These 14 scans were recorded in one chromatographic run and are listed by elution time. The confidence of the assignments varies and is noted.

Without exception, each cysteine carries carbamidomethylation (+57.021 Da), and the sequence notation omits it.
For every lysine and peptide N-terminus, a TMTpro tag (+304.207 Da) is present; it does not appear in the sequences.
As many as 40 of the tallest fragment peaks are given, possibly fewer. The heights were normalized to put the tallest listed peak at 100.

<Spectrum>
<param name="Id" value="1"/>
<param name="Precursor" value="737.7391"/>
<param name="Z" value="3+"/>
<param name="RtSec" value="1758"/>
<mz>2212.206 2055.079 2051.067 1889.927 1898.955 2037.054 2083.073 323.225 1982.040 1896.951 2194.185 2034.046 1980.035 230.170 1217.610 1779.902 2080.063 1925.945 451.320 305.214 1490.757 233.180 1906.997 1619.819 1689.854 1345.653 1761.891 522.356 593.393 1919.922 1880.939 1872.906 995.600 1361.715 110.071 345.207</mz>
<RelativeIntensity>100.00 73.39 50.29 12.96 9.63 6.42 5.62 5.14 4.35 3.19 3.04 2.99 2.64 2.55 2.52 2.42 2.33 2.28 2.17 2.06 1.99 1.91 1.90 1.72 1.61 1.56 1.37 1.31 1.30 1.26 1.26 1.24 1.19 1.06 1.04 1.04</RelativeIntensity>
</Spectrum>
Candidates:
* KEESAGEEQAAK and a sodium ion in place of a proton (+21.982 Da), position not fixed by the fragments (prob. 0.40)
* another sequence or form (prob. 0.60)
Neutral mass: 2210.195 Da
Identified fragments: y1 at 451.320; tag ion at 305.214; b8 at 1490.757; b10 at 1689.854; y10 at 1345.653; y2 at 522.356; y3 at 593.393; b3 at 995.600; b7 at 1361.715

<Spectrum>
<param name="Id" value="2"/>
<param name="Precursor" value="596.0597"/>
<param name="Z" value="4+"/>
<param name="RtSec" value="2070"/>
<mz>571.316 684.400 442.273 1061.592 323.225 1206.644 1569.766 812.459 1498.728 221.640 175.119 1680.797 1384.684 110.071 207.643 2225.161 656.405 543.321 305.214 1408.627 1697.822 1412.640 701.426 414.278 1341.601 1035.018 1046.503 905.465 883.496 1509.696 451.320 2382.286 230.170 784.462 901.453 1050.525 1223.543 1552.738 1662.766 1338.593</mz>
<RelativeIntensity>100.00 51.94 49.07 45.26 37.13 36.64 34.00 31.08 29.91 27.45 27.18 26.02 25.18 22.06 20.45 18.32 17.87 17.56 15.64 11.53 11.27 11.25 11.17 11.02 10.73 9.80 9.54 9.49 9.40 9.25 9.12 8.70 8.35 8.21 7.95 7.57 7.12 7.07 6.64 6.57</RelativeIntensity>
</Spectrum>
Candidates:
* HELQANCYE(-18.01)EVKDR (prob. 0.30)
* HELQANCYEE(-18.01)VKDR (prob. 0.30)
* HELQANCYEEVKD(-18.01)R (prob. 0.30)
These differ only in where the modification sits.
Neutral mass: 2380.210 Da
Identified fragments (top candidate): b2 at 571.316; b3 at 684.400; b1 at 442.273; y6 at 1061.592; y7-H2O at 1206.644; y10 at 1569.766; b4 at 812.459; y9 at 1498.728; b1²⁺ at 221.640; y1 at 175.119; y11-NH3 at 1680.797; y8 at 1384.684; H immonium at 110.071; a3 at 656.405; a2 at 543.321; tag ion at 305.214; y11 at 1697.822; a1 at 414.278; b5 at 883.496; a4 at 784.462; y10-NH3 at 1552.738

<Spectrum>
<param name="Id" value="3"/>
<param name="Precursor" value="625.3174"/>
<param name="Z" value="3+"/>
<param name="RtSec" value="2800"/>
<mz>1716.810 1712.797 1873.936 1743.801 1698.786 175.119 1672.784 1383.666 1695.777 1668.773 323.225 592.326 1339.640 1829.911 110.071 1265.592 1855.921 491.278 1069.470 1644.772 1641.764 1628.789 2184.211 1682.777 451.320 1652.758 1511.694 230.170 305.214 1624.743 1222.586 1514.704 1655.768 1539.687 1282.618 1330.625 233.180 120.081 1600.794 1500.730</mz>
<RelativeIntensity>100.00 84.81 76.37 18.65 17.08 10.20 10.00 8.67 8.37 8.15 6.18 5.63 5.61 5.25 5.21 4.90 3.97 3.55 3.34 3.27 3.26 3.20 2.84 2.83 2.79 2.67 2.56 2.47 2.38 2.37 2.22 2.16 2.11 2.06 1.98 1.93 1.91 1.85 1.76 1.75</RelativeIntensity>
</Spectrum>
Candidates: not identified
Neutral mass: 1872.930 Da

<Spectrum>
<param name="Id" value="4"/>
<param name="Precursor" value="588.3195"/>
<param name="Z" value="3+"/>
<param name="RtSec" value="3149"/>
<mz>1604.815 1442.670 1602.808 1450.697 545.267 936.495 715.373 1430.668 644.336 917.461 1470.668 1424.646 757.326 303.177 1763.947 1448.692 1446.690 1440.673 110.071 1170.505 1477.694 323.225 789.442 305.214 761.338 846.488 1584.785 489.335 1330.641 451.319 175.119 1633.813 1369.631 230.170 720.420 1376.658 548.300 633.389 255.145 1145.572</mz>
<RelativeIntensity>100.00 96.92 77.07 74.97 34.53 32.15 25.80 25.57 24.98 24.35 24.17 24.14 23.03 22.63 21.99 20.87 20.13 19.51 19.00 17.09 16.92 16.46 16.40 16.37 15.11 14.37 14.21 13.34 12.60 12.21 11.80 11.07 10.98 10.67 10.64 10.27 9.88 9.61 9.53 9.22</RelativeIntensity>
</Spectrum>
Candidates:
* ALELDSNNEK, carrying a sodium ion in place of a proton (+21.982 Da) at an undetermined site (prob. 0.40)
* another sequence or form (prob. 0.60)
Neutral mass: 1761.937 Da
Identified fragments: y5 at 917.461; tag ion at 305.214; b5 at 846.488; b2 at 489.335; y1 at 451.319; y7 at 1145.572

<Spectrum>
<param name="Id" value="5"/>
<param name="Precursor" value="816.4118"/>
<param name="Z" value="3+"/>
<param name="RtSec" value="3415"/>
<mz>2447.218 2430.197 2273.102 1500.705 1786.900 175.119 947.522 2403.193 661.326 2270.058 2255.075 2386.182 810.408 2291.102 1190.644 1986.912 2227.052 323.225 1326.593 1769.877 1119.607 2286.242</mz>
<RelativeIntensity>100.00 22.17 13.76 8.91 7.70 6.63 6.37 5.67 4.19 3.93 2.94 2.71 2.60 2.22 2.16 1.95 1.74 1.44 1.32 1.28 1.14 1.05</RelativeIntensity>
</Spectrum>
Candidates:
* RGTGGVDTAAVGGVFDVSNADR + a sodium ion in place of a proton (+21.982 Da) (site open) (prob. 0.40)
* another sequence or form (prob. 0.60)
Neutral mass: 2446.214 Da
Identified fragments: prec at 2447.218; b21 at 2273.102; y15 at 1500.705; b16 at 1786.900; y1 at 175.119; b7 at 947.522; y6 at 661.326; prec-H2O³⁺ at 810.408; b10 at 1190.644; y21 at 1986.912; b16-NH3 at 1769.877; b9 at 1119.607

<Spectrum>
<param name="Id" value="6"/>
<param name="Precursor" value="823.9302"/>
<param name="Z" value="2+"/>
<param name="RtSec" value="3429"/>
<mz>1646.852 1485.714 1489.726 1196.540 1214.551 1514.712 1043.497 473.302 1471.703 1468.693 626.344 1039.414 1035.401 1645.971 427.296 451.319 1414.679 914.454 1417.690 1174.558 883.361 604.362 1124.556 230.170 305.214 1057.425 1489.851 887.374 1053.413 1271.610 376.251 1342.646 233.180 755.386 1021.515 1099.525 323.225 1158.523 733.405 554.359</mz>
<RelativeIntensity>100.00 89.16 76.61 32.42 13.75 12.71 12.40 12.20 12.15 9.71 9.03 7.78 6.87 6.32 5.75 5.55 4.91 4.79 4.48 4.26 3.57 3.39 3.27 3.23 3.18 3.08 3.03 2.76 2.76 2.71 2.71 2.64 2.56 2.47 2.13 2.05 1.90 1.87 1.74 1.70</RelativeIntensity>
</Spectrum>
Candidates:
* ALDEYYDK + a sodium ion in place of a proton (+21.982 Da) (site open) (prob. 0.40)
* another sequence or form (prob. 0.60)
Neutral mass: 1645.846 Da
Identified fragments: prec at 1646.852; b7 at 1196.540; y5 at 1043.497; y1 at 451.319; b3 at 604.362; tag ion at 305.214; y7 at 1271.610; b1 at 376.251; b4 at 755.386; y6 at 1158.523

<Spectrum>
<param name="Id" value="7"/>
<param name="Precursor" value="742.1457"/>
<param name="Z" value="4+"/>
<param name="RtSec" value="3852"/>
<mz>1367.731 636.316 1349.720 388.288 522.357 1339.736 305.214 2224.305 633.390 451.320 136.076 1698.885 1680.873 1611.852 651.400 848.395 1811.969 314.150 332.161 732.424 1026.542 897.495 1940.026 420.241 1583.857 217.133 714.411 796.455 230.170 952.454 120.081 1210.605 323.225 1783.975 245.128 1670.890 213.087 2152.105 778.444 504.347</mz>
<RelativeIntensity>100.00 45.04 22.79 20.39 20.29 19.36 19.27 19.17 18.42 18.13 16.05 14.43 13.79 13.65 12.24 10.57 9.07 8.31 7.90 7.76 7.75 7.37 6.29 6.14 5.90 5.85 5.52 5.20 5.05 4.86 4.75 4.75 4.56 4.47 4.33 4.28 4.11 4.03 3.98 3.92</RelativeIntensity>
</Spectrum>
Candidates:
* DTDPDSKPFSLQET(-18.01)YEAK (prob. 0.45)
* DTDPDSKPFSLQETYE(-18.01)AK (prob. 0.35)
* another sequence or form (prob. 0.20)
These differ only in where the modification sits.
Neutral mass: 2964.554 Da
Identified fragments (top candidate): b7 at 1367.731; b3 at 636.316; b7-H2O at 1349.720; y2 at 522.357; a7 at 1339.736; tag ion at 305.214; y3-H2O at 633.390; y1 at 451.320; Y immonium at 136.076; b10 at 1698.885; b10-H2O at 1680.873; b9 at 1611.852; y3 at 651.400; b5 at 848.395; b11 at 1811.969; int PFS-H2O at 314.150; int PFS at 332.161; int PDSK at 732.424; y6 at 1026.542; y5 at 897.495; b12 at 1940.026; b1 at 420.241; a9 at 1583.857; int PF-CO at 217.133; y4-H2O at 796.455; F immonium at 120.081; a11 at 1783.975; int PF at 245.128; a10 at 1670.890; int DP at 213.087; b14 at 2152.105; y2-H2O at 504.347

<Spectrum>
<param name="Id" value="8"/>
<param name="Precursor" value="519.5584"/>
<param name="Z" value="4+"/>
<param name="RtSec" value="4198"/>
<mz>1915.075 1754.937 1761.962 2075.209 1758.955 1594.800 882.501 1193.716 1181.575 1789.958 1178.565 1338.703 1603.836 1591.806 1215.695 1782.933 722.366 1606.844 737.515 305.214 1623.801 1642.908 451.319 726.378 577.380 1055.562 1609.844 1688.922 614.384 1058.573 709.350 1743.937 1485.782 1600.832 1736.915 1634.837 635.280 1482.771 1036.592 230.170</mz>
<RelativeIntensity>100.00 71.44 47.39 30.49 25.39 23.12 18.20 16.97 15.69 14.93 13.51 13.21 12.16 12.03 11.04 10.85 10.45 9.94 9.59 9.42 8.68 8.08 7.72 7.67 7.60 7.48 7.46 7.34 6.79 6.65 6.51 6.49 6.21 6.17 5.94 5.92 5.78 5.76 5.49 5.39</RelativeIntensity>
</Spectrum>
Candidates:
* KPFPDFVYK plus a sodium ion in place of a proton (+21.982 Da), site not determined (prob. 0.40)
* another sequence or form (prob. 0.60)
Neutral mass: 2074.204 Da
Identified fragments: prec at 2075.209; y8 at 1338.703; b5 at 1215.695; b1 at 737.515; tag ion at 305.214; y1 at 451.319; y2 at 614.384

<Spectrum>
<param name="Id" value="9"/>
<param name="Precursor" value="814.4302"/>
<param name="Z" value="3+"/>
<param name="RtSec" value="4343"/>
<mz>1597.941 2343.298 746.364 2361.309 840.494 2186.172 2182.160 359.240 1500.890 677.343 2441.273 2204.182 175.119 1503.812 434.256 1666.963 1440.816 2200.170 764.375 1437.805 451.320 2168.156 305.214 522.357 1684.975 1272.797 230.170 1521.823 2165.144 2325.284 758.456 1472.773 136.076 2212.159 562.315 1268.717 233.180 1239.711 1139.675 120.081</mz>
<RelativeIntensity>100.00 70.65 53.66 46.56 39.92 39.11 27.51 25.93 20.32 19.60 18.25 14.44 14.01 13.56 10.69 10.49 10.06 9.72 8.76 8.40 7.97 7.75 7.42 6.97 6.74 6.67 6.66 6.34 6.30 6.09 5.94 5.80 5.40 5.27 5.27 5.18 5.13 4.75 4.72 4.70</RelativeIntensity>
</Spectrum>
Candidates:
* EQDS(+79.97)PPMKPGVLDAIR (prob. 0.95)
Modified residues: phosphorylation on S4; Elemental formula: C91[13C]14H176N23[15N]4O34PS; Explained intensity: 52%; Neutral mass: 2440.269 Da
Identified fragments: y12 at 1597.941; b4-H3PO4 at 746.364; y8 at 840.494; y3 at 359.240; y11 at 1500.890; b3 at 677.343; prec at 2441.273; y1 at 175.119; b8-H3PO4 at 1503.812; b1 at 434.256; y13-H3PO4 at 1666.963; tag ion at 305.214; y9 at 1272.797; int PPMK at 758.456; b2 at 562.315

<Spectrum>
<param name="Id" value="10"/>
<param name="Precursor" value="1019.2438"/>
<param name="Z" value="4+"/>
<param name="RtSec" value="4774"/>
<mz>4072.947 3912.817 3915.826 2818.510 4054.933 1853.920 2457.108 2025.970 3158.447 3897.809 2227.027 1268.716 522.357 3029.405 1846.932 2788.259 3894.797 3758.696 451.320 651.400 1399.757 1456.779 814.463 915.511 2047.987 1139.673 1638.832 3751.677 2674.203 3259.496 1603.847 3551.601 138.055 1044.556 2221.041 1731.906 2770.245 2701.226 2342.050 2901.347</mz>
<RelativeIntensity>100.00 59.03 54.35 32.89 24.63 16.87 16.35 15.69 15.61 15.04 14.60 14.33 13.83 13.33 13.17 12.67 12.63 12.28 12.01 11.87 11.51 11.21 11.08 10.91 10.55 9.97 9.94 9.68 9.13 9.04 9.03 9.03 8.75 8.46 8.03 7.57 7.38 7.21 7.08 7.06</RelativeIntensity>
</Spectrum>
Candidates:
* CKLEEMGFQDSDGDSQPFSLQETYEAK, carrying a sodium ion in place of a proton (+21.982 Da) at an undetermined site (prob. 0.90)
Neutral mass: 4072.946 Da
Identified fragments: y13 at 1853.920; y15 at 2025.970; b5 at 1268.716; y2 at 522.357; b10 at 1846.932; y1 at 451.320; y3 at 651.400; b6 at 1399.757; b7 at 1456.779; y4 at 814.463; y5 at 915.511; b4 at 1139.673; y11 at 1638.832; b8 at 1603.847; b14 at 2221.041; b9 at 1731.906

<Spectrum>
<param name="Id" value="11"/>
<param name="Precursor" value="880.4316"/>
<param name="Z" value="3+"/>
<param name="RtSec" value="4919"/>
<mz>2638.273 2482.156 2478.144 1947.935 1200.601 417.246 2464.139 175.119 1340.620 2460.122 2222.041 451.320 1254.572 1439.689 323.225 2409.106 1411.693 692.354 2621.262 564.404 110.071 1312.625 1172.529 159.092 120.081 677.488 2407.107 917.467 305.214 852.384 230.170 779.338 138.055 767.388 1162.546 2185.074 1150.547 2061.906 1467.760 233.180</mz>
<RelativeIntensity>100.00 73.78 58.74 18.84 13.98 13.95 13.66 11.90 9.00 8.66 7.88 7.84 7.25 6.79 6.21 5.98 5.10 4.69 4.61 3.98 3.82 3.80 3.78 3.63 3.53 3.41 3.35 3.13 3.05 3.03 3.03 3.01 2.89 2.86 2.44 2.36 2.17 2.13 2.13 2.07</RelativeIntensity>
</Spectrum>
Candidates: not identified
Neutral mass: 2638.273 Da

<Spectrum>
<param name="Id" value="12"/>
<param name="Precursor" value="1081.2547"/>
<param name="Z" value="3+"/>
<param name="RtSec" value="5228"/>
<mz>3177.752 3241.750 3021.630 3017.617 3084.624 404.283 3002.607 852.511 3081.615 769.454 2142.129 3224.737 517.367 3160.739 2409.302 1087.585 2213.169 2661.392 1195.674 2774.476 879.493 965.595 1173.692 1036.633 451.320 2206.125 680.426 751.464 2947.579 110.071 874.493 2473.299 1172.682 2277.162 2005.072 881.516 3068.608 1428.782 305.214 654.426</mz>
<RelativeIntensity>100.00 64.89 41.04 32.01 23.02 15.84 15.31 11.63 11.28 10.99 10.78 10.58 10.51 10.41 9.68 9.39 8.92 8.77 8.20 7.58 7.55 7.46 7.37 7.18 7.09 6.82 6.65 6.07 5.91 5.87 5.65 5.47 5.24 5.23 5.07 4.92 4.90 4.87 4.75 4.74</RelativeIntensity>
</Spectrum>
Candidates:
* VIHDNFGIVEGLM(+15.99)TTVHAITATQK plus a sodium ion in place of a proton (+21.982 Da), site not determined (prob. 0.90)
Neutral mass: 3240.742 Da
Identified fragments: prec at 3241.750; b1 at 404.283; y5 at 852.511; b4 at 769.454; b17-CH4SO at 2142.129; b2 at 517.367; y20-CH4SO at 2409.302; b7 at 1087.585; b18-CH4SO at 2213.169; y22-CH4SO at 2661.392; y23-CH4SO at 2774.476; y6 at 965.595; y8 at 1173.692; y7 at 1036.633; y1 at 451.320; b17 at 2206.125; y3 at 680.426; y4 at 751.464; H immonium at 110.071; y20 at 2473.299; b18 at 2277.162; b16-CH4SO at 2005.072; tag ion at 305.214; b3 at 654.426

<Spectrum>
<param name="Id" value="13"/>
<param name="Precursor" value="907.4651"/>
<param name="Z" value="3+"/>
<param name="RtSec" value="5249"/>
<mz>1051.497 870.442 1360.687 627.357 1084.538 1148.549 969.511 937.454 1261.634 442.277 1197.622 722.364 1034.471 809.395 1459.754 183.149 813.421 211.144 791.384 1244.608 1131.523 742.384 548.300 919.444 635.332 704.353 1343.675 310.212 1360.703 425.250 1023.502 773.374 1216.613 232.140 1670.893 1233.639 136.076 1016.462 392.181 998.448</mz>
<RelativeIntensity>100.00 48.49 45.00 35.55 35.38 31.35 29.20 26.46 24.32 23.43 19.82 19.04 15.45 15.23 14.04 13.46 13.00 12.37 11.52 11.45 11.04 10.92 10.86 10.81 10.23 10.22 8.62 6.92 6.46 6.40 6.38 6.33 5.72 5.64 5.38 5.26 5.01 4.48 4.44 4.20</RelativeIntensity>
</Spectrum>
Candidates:
* GAN(+0.98)SSSQNPLVYLDVGADGQPLGR (prob. 0.95)
Modified residues: deamidation on N3; Elemental formula: C110[13C]7H187N31[15N]2O41; Explained intensity: 96%; Neutral mass: 2719.373 Da
Identified fragments: b8 at 1051.497; y9 at 870.442; y13 at 1360.687; y6 at 627.357; y11 at 1084.538; b9 at 1148.549; y10 at 969.511; b7 at 937.454; b10 at 1261.634; y4 at 442.277; y12 at 1197.622; b5 at 722.364; b8-NH3 at 1034.471; b6 at 809.395; y14 at 1459.754; int PL-CO at 183.149; y8 at 813.421; int PL at 211.144; b6-H2O at 791.384; b10-NH3 at 1244.608; b9-NH3 at 1131.523; y7 at 742.384; b3 at 548.300; b7-H2O at 919.444; b4 at 635.332; b5-H2O at 704.353; b11-NH3 at 1343.675; int PLV at 310.212; b11 at 1360.703; y4-NH3 at 425.250; a8 at 1023.502; y2 at 232.140; a10 at 1233.639; Y immonium at 136.076; int YLD at 392.181

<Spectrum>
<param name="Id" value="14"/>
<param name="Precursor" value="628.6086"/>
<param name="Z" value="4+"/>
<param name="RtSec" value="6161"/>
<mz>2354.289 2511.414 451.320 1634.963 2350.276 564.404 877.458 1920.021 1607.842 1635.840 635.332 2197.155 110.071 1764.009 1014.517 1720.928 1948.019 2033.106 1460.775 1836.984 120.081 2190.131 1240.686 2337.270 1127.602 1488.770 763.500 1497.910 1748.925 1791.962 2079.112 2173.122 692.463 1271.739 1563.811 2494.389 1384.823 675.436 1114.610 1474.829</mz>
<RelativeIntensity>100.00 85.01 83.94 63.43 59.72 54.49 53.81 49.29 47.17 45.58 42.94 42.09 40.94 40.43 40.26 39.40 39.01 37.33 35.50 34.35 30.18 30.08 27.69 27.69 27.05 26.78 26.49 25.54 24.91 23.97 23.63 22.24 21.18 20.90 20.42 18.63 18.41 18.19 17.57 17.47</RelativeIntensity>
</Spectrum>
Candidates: no peptide assigned
Neutral mass: 2510.405 Da

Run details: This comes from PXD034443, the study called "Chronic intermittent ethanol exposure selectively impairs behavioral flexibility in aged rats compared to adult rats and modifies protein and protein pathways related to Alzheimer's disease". This one is from Rattus norvegicus. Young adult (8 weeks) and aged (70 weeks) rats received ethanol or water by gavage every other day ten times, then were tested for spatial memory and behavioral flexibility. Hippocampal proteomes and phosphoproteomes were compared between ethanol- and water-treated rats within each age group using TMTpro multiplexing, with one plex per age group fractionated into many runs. Conditions of this sample: material: hippocampus; time: aged (70 weeks old at start); tmt mix: ethanol gavage and water gavage rats; fraction: 20. Digestion: trypsin. MS instrument: Q Exactive HF.